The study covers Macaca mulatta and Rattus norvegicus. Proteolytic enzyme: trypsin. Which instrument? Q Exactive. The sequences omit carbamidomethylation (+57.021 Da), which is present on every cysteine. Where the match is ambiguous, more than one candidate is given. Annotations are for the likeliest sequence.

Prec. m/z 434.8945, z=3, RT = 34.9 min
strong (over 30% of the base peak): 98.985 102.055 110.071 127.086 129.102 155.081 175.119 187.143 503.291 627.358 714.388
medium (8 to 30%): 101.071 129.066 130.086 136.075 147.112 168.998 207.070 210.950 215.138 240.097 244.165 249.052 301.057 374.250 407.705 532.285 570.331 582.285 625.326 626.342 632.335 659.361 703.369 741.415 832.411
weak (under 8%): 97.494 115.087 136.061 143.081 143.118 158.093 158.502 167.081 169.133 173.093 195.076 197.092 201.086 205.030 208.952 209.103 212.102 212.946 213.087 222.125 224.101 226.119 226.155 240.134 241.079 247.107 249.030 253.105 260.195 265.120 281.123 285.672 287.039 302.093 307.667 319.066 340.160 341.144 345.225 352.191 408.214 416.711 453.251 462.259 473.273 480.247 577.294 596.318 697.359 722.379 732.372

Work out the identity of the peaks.
101.07  a1
102.06  imm. E
158.09  y1-NH3
175.12  y1
240.10  b2-NH3
307.67  y5-H2O²⁺
340.16  b3-H2O
341.14  b3-NH3
352.19  y6²⁺
374.25  y3
407.71  y7-H2O²⁺
416.71  y7²⁺
453.25  b4-H2O
503.29  y4
582.29  b5-H2O
632.34  y5
703.37  y6
832.41  y7

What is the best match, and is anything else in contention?
1) QQTLEAEEAKR, 0.99
Further peaks fit a co-eluting peptide: GPSGPQGIR [z=2] - b2 155.08, y3 345.23, y5 570.33, y6 627.36, y7 714.39